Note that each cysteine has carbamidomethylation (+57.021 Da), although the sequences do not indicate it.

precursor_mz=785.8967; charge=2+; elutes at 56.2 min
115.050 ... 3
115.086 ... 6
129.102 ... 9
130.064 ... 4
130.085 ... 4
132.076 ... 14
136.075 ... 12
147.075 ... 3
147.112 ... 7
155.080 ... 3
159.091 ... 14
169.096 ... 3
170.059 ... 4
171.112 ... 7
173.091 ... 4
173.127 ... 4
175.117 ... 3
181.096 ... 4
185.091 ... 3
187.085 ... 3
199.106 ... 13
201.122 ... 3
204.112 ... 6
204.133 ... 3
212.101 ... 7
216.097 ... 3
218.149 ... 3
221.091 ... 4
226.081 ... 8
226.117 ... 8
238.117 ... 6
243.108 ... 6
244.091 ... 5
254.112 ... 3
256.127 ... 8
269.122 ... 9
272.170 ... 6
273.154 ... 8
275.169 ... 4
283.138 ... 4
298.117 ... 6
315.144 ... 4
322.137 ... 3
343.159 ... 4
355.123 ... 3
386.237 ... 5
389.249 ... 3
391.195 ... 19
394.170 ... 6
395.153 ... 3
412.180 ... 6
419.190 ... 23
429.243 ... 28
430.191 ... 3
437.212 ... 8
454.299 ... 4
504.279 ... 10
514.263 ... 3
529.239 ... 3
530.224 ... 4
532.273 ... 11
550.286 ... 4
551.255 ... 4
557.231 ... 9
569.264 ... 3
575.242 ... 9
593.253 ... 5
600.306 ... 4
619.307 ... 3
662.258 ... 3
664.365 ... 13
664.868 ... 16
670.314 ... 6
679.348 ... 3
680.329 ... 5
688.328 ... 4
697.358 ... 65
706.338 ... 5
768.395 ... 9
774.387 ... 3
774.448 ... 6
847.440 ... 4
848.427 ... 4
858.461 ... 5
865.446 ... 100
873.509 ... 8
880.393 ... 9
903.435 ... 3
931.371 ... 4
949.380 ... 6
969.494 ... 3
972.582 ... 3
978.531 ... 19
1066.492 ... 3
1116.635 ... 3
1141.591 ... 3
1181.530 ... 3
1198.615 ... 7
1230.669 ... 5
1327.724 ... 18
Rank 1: SSPTGYLPAPGNPNAK (confident)
PTMs: none
Calculated mass: 1569.7787 Da
Error: +0.1 ppm
Protein match: Integrin beta (ITGB4, A0A671XA95)
Precursor neutral mass: 1569.779 Da
Specificity: one end was not made by the enzyme
Interpreted peaks: 129.102 y1-H2O; 130.085 y1-NH3; 136.075 imm Y; 147.075 a2; 147.112 y1; 155.080 int PG; 169.096 int PA; 171.112 int PT-CO; 181.096 int PT-H2O; 185.091 int SP; 199.106 int PT; 201.122 y2-NH3; 212.101 int NP; 218.149 y2; 221.091 int GY; 226.117 int APG; 238.117 int PTG-H2O; 254.112 b3-H2O; 256.127 int PTG; 269.122 int PGN; 283.138 int PNA; 322.137 int TGY; 343.159 int SPTG; 412.180 b5-H2O; 419.190 int PTGY; 429.243 y4; 430.191 b5; 437.212 int PAPGN; 532.273 int PTGYL; 551.255 int PGNPNA; 575.242 b6-H2O; 593.253 b6; 600.306 y6; 680.329 y7-NH3; 688.328 b7-H2O; 697.358 y7; 706.338 b7; 768.395 y8; 848.427 y9-NH3; 865.446 y9; 978.531 y10; 1141.591 y11; 1198.615 y12

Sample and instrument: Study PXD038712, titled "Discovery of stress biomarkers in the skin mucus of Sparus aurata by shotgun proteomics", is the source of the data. The sample comes from Sparus aurata. Experimental condition: material: skin mucus; treatment: hypoxia. Proteolysis was carried out with trypsin. Acquired on Q Exactive.